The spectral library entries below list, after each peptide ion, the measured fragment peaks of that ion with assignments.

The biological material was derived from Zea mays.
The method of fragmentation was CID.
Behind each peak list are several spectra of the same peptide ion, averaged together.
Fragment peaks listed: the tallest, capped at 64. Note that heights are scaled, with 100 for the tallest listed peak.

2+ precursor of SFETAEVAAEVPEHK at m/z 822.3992
880.4415 (100) (y8)
510.2585 (78) (y4)
809.4043 (75) (y7)
979.5094 (46) (y9)
1108.5483 (38) (y10)
665.2702 (35) (b6)
518.2131 (30) (b5-H2O)
738.3684 (29) (y6)
764.3363 (29) (b7)
609.3298 (26) (y5)
813.3807 (21) (precursor-H2O++)
465.1898 (19) (b4)
536.2237 (18) (b5)
364.1429 (18) (b3)
705.3405 (18) (y13++)
1179.5800 (17) (y11)
835.3682 (15) (b8)
641.3197 (15) (y12++ 13C)
1180.5977 (14) (y11 13C)
447.1772 (14) (b4-H2O)
640.8224 (14) (y12++)
1036.4482 (14)
647.2567 (14) (b6-H2O)
637.2715 (13) (a6)
500.2083 (13)
817.3646 (13) (b8-H2O)
1281.6310 (12) (y12 13C)
431.1720 (12) (internal ETAE)
1134.5197 (12) (b11)
1035.4541 (10) (b10)
1280.6281 (10) (y12)
936.4955 (9)
1007.5394 (9)
906.4095 (9) (b9)
734.3317 (6)
ID confidence: 0.99

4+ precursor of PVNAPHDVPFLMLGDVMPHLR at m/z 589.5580
522.3094 (100) (y4)
830.3971 (43) (b8)
924.4636 (39) (y8)
653.3426 (36) (y5)
538.2672 (32)
594.3056 (26) (b11++)
753.4177 (21)
731.3368 (20) (b7)
868.4453 (18)
425.2568 (18) (y3)
1037.5555 (18) (y9)
366.1730 (17) (b7++)
537.7672 (16) (b10++)
774.3760 (16)
416.2114 (13)
802.4077 (12) (b15++)
1074.5288 (12) (b10)
1187.6168 (12) (b11)
479.2394 (12) (internal MPHL)
714.3204 (11) (b7-NH3)
359.2196 (11)
1170.5825 (11) (b11-NH3)
261.6570 (10) (y4++)
217.1342 (9)
505.2916 (9) (y4-NH3)
752.4203 (9) (y6)
376.7088 (9) (y6++)
618.3165 (8)
802.3918 (8)
302.1496 (8) (internal MLG)
347.1804 (8)
611.3142 (8)
464.2307 (7) (b9++)
366.6687 (7) (b7++ 13C)
385.7125 (7)
233.1605 (7)
802.4247 (7)
645.8259 (7)
286.1322 (7) (internal LGD)
879.4114 (7)
927.4592 (7) (b9)
535.2117 (7)
344.1973 (7) (internal VPF)
1168.5892 (6) (y10)
795.3450 (6)
977.4740 (6)
289.2030 (6)
459.2236 (6) (internal DVPF)
382.2038 (6) (b4)
847.4590 (6)
501.2125 (6)
685.3308 (6)
414.2729 (5)
436.7259 (5)
434.7269 (5)
710.3609 (5)
393.1940 (5)
726.3655 (5)
845.9211 (5)
420.2574 (5)
624.2623 (5)
489.2511 (5) (internal PFLM)
581.3051 (5)
580.3203 (5)
ID confidence: 0.99

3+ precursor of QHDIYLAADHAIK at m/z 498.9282
725.3822 (100) (y7)
654.3471 (68) (y6)
640.2658 (51) (b5-NH3)
477.2020 (50) (b4-NH3)
657.2898 (46) (b5)
494.2277 (43) (b4)
639.2789 (39) (b5-H2O)
364.1192 (35) (b3-NH3)
449.2079 (31)
466.1978 (31)
476.2176 (30) (b4-H2O)
838.4643 (27) (y8)
583.3118 (26) (y5)
468.2844 (24) (y4)
770.3714 (19) (b6)
363.1346 (16) (b3-H2O)
381.1453 (15) (b3)
753.3494 (15) (b6-NH3)
612.2704 (15)
629.2955 (13) (a5)
638.3225 (13)
580.2845 (11)
611.2888 (11)
752.3613 (11) (b6-H2O)
367.1665 (11)
707.3760 (10) (y7-H2O)
525.2593 (10)
331.2274 (10) (y3)
1001.5309 (10) (y9)
493.2447 (9) (precursor-NH3+++)
574.2580 (8) (b10-NH3++)
566.7742 (8)
824.3825 (8) (b7-NH3)
529.2282 (8) (internal HDIY)
438.2044 (8)
767.3798 (7)
396.1648 (7)
ID confidence: 0.99